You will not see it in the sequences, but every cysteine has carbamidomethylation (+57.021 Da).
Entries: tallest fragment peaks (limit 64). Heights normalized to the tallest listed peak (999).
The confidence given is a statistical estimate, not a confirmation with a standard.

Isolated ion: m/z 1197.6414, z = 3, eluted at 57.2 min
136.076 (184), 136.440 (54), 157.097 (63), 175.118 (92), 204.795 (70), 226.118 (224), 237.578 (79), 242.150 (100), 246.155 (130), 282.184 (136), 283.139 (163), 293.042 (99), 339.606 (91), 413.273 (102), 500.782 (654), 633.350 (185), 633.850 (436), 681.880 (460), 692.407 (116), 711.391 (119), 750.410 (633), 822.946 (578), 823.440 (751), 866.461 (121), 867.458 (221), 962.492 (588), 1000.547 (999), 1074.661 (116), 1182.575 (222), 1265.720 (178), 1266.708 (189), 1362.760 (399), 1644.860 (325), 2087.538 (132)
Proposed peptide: VSILIDGETSDIYVLQLSPQGPPPAPPNGLYLAR
Match confidence: 0.90
Chemical formula: C164H260N40O50
Precursor mass error: -0.2 ppm
Neutral mass: 3589.902 Da
Residues whose order the peaks leave open: V1-L4, I5-L17, P19-G21, P23-A25, P26-N28, G29-L32
Fragment assignments: 136.076 -> immonium Y, 175.118 -> y1+, 226.118 -> internal PQ, 242.150 -> internal LQ, 246.155 -> y2+, 282.184 -> b3-H2O+, 283.139 -> internal PQG, 413.273 -> b4+, 500.782 -> y9++, 633.350 -> y12++, 681.880 -> y13++, 692.407 -> y6+, 822.946 -> y16++, 823.440 -> y16++ iso1, 866.461 -> y17++, 1000.547 -> y9+, 1362.760 -> y13+, 1644.860 -> y16+

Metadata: Source organism: Homo sapiens. Digestion was done with trypsin. MS2 fragmentation method: HCD.